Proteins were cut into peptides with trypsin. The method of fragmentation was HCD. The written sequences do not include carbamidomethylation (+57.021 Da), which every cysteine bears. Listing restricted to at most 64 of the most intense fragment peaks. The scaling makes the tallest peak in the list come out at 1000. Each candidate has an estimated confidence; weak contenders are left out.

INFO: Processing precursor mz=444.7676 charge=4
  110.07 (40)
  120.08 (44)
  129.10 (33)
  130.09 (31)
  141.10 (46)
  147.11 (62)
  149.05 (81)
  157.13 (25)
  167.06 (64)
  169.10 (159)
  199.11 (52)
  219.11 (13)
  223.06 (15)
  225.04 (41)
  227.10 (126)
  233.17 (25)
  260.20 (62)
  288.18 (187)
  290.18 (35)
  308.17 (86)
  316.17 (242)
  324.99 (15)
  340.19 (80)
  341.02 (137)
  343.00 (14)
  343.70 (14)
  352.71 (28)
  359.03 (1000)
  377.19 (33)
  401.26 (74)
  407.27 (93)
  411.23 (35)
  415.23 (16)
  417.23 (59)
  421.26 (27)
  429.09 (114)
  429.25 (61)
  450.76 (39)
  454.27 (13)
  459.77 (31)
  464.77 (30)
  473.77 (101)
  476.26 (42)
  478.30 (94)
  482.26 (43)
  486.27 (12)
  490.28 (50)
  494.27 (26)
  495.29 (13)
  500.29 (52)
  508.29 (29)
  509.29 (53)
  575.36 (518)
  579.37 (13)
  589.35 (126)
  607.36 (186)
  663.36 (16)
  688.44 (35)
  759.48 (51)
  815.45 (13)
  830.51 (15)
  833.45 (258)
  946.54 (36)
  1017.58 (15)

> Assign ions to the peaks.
{"y1": 147.11, "y2": 260.20, "y3": 407.27, "y4": 478.30, "y5": 575.36, "y5^2": 288.18, "y6": 688.44, "y7": 759.48, "y8": 830.51, "b3": 308.17, "b4": 421.26, "b5": 508.29, "b6": 607.36, "b7^2": 352.71, "b8": 833.45, "b8^2": 417.23, "b9": 946.54, "b9^2": 473.77, "b10": 1017.58, "b10^2": 509.29, "y1-H2O": 129.10, "y1-NH3": 130.09, "b5-H2O": 490.28, "b6-H2O": 589.35, "b7-H2O^2": 343.70, "b8-H2O": 815.45, "b9-H2O^2": 464.77, "b10-H2O^2": 500.29, "a6": 579.37, "internal-PA-CO": 141.10, "internal-PA": 169.10, "internal-PE-CO": 199.11, "internal-AF": 219.11, "internal-PE": 227.10, "internal-PAF": 316.17, "internal-PEL": 340.19, "internal-PELA": 411.23, "internal-LPAF": 429.25, "internal-PELAA": 482.26, "immonium H": 110.07, "immonium F": 120.08}

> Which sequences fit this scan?
  LGHISVPELAALPAFLK | 99%

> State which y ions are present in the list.
y1, y2, y3, y4, y5, y6, y7 and y8.

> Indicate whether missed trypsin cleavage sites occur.
Missed cleavages: none.

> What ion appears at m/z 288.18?
m/z 288.18 is assigned as y5^2, that is, the last 5 residues (PAFLK), charge 2+.